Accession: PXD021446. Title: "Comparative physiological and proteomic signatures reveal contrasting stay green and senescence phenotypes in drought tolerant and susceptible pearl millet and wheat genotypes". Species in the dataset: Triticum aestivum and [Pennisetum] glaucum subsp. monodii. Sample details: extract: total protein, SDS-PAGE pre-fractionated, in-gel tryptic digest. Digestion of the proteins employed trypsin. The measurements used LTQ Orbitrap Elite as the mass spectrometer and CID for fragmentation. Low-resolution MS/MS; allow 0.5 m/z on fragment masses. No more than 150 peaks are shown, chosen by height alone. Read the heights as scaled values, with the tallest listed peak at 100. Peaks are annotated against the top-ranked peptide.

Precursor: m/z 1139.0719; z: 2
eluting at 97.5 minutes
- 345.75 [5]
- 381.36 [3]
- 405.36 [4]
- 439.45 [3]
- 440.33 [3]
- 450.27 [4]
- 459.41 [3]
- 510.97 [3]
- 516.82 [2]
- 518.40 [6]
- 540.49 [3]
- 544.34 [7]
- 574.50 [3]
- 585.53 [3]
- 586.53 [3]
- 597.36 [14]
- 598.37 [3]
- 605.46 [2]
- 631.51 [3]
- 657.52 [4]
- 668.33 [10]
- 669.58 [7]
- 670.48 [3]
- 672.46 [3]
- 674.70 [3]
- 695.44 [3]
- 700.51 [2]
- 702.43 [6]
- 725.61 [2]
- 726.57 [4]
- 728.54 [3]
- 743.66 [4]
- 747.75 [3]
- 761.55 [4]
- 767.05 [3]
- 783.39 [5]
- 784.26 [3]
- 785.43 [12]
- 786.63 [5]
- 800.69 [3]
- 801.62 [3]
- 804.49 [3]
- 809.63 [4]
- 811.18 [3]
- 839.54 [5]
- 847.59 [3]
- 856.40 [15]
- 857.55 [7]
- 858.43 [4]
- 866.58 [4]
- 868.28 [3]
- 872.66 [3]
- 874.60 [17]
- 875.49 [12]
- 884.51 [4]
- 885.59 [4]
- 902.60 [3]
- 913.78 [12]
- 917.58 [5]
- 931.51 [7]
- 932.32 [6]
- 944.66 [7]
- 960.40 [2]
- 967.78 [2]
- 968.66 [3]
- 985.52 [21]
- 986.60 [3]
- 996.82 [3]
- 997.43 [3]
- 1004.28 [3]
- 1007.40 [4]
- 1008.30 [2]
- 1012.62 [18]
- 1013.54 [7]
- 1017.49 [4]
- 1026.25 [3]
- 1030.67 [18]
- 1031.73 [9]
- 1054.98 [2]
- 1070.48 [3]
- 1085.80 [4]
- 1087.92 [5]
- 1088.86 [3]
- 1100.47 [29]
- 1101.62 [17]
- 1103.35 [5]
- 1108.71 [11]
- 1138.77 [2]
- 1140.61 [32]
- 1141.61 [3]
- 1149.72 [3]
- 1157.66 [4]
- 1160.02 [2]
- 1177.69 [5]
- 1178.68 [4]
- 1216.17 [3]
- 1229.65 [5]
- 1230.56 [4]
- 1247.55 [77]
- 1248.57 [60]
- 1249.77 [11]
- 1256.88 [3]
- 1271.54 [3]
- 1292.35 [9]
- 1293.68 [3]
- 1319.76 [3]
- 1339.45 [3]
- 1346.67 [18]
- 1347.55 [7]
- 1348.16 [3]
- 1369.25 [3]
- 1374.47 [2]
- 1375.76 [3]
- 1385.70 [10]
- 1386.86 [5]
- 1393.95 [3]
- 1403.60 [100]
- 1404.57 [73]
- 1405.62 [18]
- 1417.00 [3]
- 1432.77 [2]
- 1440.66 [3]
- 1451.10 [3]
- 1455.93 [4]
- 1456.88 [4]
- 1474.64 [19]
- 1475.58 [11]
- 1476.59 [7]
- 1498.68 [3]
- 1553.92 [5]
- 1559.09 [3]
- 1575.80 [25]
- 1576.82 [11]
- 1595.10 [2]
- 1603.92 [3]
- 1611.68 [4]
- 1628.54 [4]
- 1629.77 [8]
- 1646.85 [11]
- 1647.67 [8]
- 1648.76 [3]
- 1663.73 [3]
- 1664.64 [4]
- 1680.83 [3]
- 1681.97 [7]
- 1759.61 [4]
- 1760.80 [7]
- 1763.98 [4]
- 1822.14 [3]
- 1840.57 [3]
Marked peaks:
- 597.36: y5
- 668.33: y6 +A
- 783.39: y7 +D
- 884.51: y8 +T
- 985.52: y9 +T
- 1100.47: y10 +D
- 1247.55: y11 +F
- 1346.67: y12 +V
- 1403.60: y13 +G
- 1474.64: y14 +A
- 1575.80: y15 +T
- 1646.85: y16 +A
- 518.40: b4
- 631.51: b5 +L
- 702.43: b6 +A
- 874.60: b8 +TA
- 931.51: b9 +G
- 1030.67: b10 +V
- 1177.69: b11 +F
- 1680.83: b16
- 1229.65: y11-H2O
- 1385.70: y13-H2O
- 1629.77: y16-NH3
- 785.43: b7-H2O
- 1012.62: b10-H2O
- 1375.76: b13-H2O
- 1149.72: a11
- 598.37: y5 isotope
- 784.26: y7 isotope
- 875.49: b8 isotope
- 986.60: y9 isotope
- 1031.73: b10 isotope
- 1101.62: y10 isotope
- 1178.68: b11 isotope
- 1248.57: y11 isotope
- 1347.55: y12 isotope
- 1386.86: y13-H2O isotope
- 1404.57: y13 isotope
- 1475.58: y14 isotope
- 1576.82: y15 isotope
- 1647.67: y16 isotope
ID: LLYQLATAGVFDTTDAGTTYR
Probability: 99%
PTMs: none; Calculated monoisotopic mass: 2276.1325 Da; Intensity explained: 59%; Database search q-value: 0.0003; Stretches of unproven order: L1-Q4, G17-R21